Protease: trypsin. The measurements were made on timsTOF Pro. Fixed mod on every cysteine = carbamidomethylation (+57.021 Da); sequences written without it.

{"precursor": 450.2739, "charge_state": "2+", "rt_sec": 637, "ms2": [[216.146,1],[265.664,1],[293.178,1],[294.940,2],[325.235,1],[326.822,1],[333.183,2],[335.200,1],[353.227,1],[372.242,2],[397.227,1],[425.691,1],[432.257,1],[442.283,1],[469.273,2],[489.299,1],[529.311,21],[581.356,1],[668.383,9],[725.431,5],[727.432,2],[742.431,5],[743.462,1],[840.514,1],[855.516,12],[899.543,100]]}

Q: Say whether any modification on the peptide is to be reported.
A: Negative.

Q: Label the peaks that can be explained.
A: y3 at 333.183, y4 at 432.257, y5 at 529.311, b7 at 725.431, y6-NH3 at 668.383, b3-H2O at 353.227, parent at 899.543

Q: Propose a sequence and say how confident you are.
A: {"TLRPVTGR": 0.99}

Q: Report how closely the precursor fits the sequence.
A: The calculated m/z comes out at 450.2747, for an error of -1.8 ppm.

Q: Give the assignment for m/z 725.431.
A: The signal at m/z 725.431 corresponds to b7, namely the first 7 residues (TLRPVTG), charge 1+.